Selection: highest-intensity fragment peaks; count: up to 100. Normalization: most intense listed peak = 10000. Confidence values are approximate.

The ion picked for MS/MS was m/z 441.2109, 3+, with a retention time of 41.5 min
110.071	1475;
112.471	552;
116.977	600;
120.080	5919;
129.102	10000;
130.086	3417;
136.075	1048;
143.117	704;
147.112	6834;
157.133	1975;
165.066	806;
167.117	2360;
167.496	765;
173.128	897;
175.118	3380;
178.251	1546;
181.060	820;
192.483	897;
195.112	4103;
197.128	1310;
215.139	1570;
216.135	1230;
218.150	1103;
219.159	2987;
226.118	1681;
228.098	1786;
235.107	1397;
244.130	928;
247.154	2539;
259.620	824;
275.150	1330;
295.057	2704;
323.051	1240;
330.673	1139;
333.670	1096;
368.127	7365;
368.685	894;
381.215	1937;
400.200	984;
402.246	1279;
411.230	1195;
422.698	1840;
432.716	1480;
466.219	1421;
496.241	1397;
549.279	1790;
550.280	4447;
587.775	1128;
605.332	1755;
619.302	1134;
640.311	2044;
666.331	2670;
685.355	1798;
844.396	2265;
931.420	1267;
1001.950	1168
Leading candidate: FDKSPNHDYAK
Reliability: confident, 99%
Elemental formula: C59H84N16O19 | Precursor mass error: +0.8 ppm | Share of listed intensity explained: 37% | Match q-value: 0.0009 | Neutral mass: 1320.611 Da | Residues the ladder does not order: D2-K3, P5-H7
What each peak is: imm(H) 110.071, imm(F) 120.080, y1-H2O 129.102, y1-NH3 130.086, imm(Y) 136.075, y1 147.112, y2 218.150, a2 235.107, y3 381.215, y7 2+ 422.698, y8 2+ 466.219, y4 496.241, y10 2+ 587.775, y7 844.396, y8 931.420

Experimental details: The proteins had been digested by trypsin. Fragmentation | HCD.